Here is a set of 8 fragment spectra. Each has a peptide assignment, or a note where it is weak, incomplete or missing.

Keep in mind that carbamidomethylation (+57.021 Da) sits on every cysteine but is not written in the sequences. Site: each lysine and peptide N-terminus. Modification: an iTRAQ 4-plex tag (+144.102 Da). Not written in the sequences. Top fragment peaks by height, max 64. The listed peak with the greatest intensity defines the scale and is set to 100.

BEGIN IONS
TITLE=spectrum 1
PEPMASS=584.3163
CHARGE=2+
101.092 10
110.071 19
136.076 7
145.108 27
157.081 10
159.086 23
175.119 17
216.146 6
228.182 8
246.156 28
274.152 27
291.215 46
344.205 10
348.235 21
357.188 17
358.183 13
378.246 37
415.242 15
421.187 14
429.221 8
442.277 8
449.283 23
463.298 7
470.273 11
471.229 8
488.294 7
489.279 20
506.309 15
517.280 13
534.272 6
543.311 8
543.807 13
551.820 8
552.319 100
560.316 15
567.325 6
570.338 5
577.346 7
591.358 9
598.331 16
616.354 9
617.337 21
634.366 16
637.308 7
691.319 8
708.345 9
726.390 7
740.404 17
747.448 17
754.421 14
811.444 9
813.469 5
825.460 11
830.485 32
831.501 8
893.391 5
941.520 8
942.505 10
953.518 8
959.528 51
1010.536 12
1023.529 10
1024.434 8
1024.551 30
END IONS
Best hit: EM(ox)LQQSK
Est. probability: 99%
Peak assignments:
* 291.215 = y1
* 378.246 = y2
* 506.309 = y3
* 634.366 = y4
* 747.448 = y5
* 274.152 = b1
* 421.187 = b2
* 534.272 = b3
* 488.294 = y3-H2O
* 489.279 = y3-NH3
* 616.354 = y4-H2O
* 617.337 = y4-NH3
* 830.485 = y6-CH4SO
* 357.188 = b2-CH4SO
* 470.273 = b3-CH4SO
* 598.331 = b4-CH4SO
* 726.390 = b5-CH4SO
* 246.156 = a1
* 552.319 = prec-CH4SO(2+)
* 145.108 = intact tag

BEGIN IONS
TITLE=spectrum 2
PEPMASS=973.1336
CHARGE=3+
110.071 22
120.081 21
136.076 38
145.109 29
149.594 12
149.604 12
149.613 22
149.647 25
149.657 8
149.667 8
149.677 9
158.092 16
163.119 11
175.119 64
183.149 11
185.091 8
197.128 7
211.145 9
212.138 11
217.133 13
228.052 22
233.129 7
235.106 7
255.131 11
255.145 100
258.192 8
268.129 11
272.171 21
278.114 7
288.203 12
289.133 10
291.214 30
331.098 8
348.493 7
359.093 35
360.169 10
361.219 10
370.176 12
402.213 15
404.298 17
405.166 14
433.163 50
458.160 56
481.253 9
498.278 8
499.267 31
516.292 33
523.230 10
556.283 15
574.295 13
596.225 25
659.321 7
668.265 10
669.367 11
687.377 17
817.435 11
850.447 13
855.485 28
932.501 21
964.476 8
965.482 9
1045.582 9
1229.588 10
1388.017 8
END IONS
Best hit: LNDSLYNEDCTFQQLGTYIHSVR
Est. probability: 90%
Peak assignments:
* 175.119 = y1
* 361.219 = y3
* 498.278 = y4
* 932.501 = y8
* 1045.582 = y9
* 258.192 = b1
* 574.295 = b4
* 687.377 = b5
* 850.447 = b6
* 964.476 = b7
* 158.092 = y1-NH3
* 481.253 = y4-NH3
* 556.283 = b4-H2O
* 669.367 = b5-H2O
* 110.071 = imm H
* 120.081 = imm F
* 136.076 = imm Y
* 145.109 = intact tag
* 965.482 = b7 M+1

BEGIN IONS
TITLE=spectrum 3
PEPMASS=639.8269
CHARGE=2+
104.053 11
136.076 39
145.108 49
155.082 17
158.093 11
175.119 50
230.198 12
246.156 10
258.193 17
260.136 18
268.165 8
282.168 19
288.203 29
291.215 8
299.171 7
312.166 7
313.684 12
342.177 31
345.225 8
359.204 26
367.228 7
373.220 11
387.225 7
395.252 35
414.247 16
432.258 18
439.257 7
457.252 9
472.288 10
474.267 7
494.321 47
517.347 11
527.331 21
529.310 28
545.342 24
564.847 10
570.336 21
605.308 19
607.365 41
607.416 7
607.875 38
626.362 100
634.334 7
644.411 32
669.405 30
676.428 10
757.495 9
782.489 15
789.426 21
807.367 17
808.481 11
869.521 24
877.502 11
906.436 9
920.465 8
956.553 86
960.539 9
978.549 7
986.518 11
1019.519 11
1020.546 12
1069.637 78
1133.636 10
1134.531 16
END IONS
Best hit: DLVSDAEMVR
Est. probability: 80%
Close rivals: DLVMEDTGVR, 5%
The evidence is split between these peptides.
Peak assignments under the best match:
* 175.119 = y1
* 605.308 = y5
* 807.367 = y7
* 906.436 = y8
* 1019.519 = y9
* 260.136 = b1
* 373.220 = b2
* 472.288 = b3
* 158.093 = y1-NH3
* 345.225 = a2
* 104.053 = imm M
* 145.108 = intact tag

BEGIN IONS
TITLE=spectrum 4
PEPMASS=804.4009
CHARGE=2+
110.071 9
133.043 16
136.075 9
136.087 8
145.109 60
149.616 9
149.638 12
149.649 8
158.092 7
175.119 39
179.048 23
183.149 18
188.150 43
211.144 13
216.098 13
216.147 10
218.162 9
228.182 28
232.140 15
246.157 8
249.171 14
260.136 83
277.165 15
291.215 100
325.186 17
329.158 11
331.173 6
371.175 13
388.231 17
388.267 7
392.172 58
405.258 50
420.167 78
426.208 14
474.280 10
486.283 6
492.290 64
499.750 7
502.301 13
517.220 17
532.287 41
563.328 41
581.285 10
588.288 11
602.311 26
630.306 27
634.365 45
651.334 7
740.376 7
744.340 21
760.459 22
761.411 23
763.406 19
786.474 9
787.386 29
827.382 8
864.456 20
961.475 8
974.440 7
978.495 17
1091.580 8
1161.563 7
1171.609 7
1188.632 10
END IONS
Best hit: DCPLNTEAASNK
Est. probability: 99%
Peak assignments:
* 291.215 = y1
* 405.258 = y2
* 492.290 = y3
* 563.328 = y4
* 634.365 = y5
* 763.406 = y6
* 864.456 = y7
* 978.495 = y8
* 1091.580 = y9
* 1188.632 = y10
* 260.136 = b1
* 420.167 = b2
* 517.220 = b3
* 630.306 = b4
* 744.340 = b5
* 974.440 = b7
* 388.231 = y2-NH3
* 474.280 = y3-H2O
* 961.475 = y8-NH3
* 1171.609 = y10-NH3
* 827.382 = b6-H2O
* 232.140 = a1
* 392.172 = a2
* 602.311 = a4
* 183.149 = int(PL-CO)
* 211.144 = int(PL)
* 216.098 = int(NT)
* 325.186 = int(PLN)
* 371.175 = int(CPL)
* 133.043 = imm C(cam)
* 145.109 = intact tag

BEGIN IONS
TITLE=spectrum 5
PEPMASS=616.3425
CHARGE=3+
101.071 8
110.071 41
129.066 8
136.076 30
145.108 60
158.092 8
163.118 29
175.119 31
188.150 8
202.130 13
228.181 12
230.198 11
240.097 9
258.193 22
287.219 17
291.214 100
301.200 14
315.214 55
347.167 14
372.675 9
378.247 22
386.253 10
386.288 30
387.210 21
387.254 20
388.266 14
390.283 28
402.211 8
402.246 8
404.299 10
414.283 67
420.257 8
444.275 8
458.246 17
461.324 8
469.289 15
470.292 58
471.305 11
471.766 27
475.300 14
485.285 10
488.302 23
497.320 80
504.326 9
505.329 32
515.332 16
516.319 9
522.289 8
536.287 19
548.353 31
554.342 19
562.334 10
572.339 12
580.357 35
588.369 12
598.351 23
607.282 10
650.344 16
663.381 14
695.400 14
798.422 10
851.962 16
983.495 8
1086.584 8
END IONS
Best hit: AGNAPKDEIDSAVK
Est. probability: 99%
Peak assignments:
* 291.214 = y1
* 390.283 = y2
* 461.324 = y3
* 548.353 = y4
* 663.381 = y5
* 695.400 = y10(2+)
* 387.210 = b3
* 458.246 = b4
* 471.766 = b7(2+)
* 536.287 = b8(2+)
* 650.344 = b10(2+)
* 188.150 = a1
* 485.285 = int(PKD)
* 145.108 = intact tag

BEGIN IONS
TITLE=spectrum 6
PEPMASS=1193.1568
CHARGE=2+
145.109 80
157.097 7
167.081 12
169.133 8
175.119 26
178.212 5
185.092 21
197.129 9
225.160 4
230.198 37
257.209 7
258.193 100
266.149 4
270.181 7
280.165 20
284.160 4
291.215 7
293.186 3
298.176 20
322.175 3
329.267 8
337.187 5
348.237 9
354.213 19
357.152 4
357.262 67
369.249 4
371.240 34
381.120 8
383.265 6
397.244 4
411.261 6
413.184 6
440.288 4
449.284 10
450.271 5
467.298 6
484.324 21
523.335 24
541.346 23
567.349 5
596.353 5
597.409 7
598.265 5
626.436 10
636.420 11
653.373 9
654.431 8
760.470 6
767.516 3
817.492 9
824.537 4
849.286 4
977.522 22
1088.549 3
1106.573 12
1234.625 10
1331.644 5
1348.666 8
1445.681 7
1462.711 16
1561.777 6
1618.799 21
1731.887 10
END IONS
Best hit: IVPSIIGVNNQECGYILPVR
Est. probability: 99%
Peak assignments:
* 175.119 = y1
* 371.240 = y3
* 484.324 = y4
* 597.409 = y5
* 760.470 = y6
* 817.492 = y7
* 977.522 = y8
* 1106.573 = y9
* 1234.625 = y10
* 1348.666 = y11
* 1462.711 = y12
* 1561.777 = y13
* 1618.799 = y14
* 1731.887 = y15
* 258.193 = b1
* 357.262 = b2
* 541.346 = b4
* 654.431 = b5
* 767.516 = b6
* 824.537 = b7
* 354.213 = y3-NH3
* 467.298 = y4-NH3
* 1088.549 = y9-H2O
* 1331.644 = y11-NH3
* 1445.681 = y12-NH3
* 523.335 = b4-H2O
* 636.420 = b5-H2O
* 230.198 = a1
* 329.267 = a2
* 626.436 = a5
* 157.097 = int(GV)
* 167.081 = int(PS-H2O)
* 169.133 = int(VP-CO)
* 185.092 = int(PS)
* 197.129 = int(VP)
* 266.149 = int(VPS-H2O)
* 270.181 = int(IGV)
* 280.165 = int(PSI-H2O)
* 284.160 = int(VPS)
* 298.176 = int(PSI)
* 357.152 = int(NNQ)
* 381.120 = int(CGY)
* 383.265 = int(IIGV)
* 397.244 = int(VPSI)
* 411.261 = int(PSII)
* 567.349 = int(PSIIGV)
* 145.109 = intact tag

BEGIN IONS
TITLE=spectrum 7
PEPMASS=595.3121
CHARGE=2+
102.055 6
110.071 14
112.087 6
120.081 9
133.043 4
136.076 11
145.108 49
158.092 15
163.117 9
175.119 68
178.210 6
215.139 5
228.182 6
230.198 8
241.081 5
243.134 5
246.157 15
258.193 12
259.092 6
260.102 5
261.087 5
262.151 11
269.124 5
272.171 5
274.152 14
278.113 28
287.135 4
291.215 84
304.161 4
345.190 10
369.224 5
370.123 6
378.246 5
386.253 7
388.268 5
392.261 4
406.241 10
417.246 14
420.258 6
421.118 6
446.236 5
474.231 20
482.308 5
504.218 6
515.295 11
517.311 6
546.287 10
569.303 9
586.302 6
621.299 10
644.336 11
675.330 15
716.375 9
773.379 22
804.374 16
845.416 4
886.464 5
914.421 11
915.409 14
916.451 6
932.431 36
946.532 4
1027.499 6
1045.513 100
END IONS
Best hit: LQEEELER
Est. probability: 99%
Peak assignments:
* 175.119 = y1
* 304.161 = y2
* 417.246 = y3
* 546.287 = y4
* 675.330 = y5
* 804.374 = y6
* 932.431 = y7
* 258.193 = b1
* 386.253 = b2
* 515.295 = b3
* 644.336 = b4
* 773.379 = b5
* 886.464 = b6
* 158.092 = y1-NH3
* 287.135 = y2-NH3
* 914.421 = y7-H2O
* 915.409 = y7-NH3
* 369.224 = b2-NH3
* 230.198 = a1
* 586.302 = prec-H2O(2+)
* 102.055 = imm E
* 112.087 = imm R-NH3
* 145.108 = intact tag

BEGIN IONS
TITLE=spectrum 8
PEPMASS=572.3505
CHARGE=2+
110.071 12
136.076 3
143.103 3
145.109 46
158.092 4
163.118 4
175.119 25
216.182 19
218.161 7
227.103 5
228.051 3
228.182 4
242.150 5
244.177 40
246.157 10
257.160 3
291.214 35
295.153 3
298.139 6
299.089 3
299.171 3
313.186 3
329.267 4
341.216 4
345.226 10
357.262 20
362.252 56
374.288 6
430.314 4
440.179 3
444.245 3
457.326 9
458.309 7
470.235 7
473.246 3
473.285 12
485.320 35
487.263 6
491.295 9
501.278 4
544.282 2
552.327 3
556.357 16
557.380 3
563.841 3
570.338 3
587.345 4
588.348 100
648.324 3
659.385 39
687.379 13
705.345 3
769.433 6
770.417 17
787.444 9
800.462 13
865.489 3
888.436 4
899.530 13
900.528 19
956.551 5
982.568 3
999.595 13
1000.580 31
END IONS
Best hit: VIQAPEAK
Est. probability: 99%
Peak assignments:
* 291.214 = y1
* 362.252 = y2
* 491.295 = y3
* 588.348 = y4
* 659.385 = y5
* 787.444 = y6
* 900.528 = y7
* 244.177 = b1
* 357.262 = b2
* 485.320 = b3
* 556.357 = b4
* 345.226 = y2-NH3
* 473.285 = y3-H2O
* 570.338 = y4-H2O
* 769.433 = y6-H2O
* 770.417 = y6-NH3
* 216.182 = a1
* 329.267 = a2
* 457.326 = a3
* 563.841 = prec-NH3(2+)
* 227.103 = int(PE)
* 242.150 = int(IQ)
* 298.139 = int(APE)
* 313.186 = int(IQA)
* 145.109 = intact tag

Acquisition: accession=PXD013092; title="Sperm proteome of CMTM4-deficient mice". Source species: Mus musculus. Conditions of this sample: material: sperm; itraq mix: Cmtm4 knockout and wild type. Peptides were generated by digestion with trypsin. Measurements were performed with Q Exactive as the instrument.